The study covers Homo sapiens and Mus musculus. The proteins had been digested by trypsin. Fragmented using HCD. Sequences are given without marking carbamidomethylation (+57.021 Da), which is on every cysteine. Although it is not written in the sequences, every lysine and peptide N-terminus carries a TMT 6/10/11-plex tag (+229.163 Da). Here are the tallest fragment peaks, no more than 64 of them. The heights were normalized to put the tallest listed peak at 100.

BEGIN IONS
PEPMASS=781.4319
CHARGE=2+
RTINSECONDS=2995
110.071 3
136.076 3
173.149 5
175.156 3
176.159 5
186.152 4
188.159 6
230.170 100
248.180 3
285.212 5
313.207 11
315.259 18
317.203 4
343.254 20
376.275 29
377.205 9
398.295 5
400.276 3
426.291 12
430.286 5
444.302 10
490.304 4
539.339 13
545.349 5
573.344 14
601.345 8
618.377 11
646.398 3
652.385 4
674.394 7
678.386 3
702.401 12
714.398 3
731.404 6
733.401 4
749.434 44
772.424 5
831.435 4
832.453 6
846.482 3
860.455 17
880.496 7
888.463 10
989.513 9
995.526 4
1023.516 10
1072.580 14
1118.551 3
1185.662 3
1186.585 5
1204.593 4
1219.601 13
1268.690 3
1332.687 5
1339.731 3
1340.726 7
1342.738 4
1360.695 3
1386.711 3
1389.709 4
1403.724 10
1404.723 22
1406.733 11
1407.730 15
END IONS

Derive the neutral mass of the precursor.
In daltons, 1560.849, from (m/z − 1.00728) × 2.

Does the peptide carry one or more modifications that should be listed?
Nope.

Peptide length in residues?
Peptide length = 9 residues.

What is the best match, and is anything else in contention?
1) LTETGEYYK (confidence 99%)

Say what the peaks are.
y1 at 376.275 | y2 at 539.339 | y3 at 702.401 | y5 at 888.463 | y6 at 989.513 | y7 at 1118.551 | y8 at 1219.601 | b1 at 343.254 | b2 at 444.302 | b3 at 573.344 | b4 at 674.394 | b6 at 860.455 | b7 at 1023.516 | b8 at 1186.585 | b2-18 at 426.291 | a1 at 315.259 | a3 at 545.349 | a4 at 646.398 | a7 at 995.526 | precursor-18^2 at 772.424 | imm. Y at 136.076 | tag ion at 230.170

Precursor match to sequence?
That is an error of +3.3 ppm, since the calculated m/z is 781.4293.

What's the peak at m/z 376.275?
It is y1 at m/z 376.275: the last residue (K), charge 1+.